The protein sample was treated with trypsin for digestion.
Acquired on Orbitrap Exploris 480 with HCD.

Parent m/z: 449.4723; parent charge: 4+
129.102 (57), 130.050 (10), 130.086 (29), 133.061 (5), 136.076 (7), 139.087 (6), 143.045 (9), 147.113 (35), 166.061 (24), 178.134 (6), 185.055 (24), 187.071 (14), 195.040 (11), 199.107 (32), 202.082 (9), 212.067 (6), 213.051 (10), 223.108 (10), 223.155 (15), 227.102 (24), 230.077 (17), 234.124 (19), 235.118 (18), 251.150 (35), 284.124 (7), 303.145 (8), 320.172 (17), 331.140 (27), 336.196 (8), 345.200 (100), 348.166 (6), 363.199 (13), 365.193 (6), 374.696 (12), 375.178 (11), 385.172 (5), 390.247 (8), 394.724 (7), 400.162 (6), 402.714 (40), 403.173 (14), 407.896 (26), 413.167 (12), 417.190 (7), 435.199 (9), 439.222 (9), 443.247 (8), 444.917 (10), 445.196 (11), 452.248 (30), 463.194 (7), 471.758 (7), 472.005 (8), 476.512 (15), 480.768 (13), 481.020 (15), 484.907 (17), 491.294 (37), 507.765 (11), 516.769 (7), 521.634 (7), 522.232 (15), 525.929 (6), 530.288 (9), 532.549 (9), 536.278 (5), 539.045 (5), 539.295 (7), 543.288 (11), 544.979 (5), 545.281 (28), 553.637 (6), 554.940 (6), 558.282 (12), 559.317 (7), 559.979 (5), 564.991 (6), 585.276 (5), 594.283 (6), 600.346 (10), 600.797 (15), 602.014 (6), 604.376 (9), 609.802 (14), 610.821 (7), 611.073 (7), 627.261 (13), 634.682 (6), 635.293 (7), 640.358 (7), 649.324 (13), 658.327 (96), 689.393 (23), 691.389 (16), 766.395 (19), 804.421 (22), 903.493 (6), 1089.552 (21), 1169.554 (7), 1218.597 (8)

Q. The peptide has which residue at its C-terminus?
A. Lysine, K.

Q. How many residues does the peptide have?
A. Length: 16 residues.

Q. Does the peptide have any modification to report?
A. No reportable modification.

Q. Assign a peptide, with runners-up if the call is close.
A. DNLHPEGEVDSRTPTK - 99%

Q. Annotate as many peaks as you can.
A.
147.11  y1 +K
689.39  y6
345.20  y6^2+
804.42  y7 +D
402.71  y7^2+
903.49  y8 +V
452.25  y8^2+
516.77  y9^2+ +E
1089.55  y10 +G
545.28  y10^2+
1218.60  y11 +E
609.80  y11^2+
658.33  y12^2+ +P
439.22  y12^3+
484.91  y13^3+ +H
230.08  b2 +DN
129.10  y1-H2O
130.09  y1-NH3
336.20  y6-H2O^2+
443.25  y8-H2O^2+
507.77  y9-H2O^2+
536.28  y10-H2O^2+
600.80  y11-H2O^2+
649.32  y12-H2O^2+
212.07  b2-H2O
213.05  b2-NH3
463.19  b4-NH3
202.08  a2
187.07  int(EG)
199.11  int(TP)
223.16  int(LH-CO)
227.10  int(PE)
235.12  int(HP)
251.15  int(LH)
284.12  int(PEG)
365.19  int(NLH)
413.17  int(PEGE)
627.26  int(PEGEVD)

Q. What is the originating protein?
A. Titin isoform X1 (LOC113495447, A0A7E5VNR1), residues 3716 to 3731.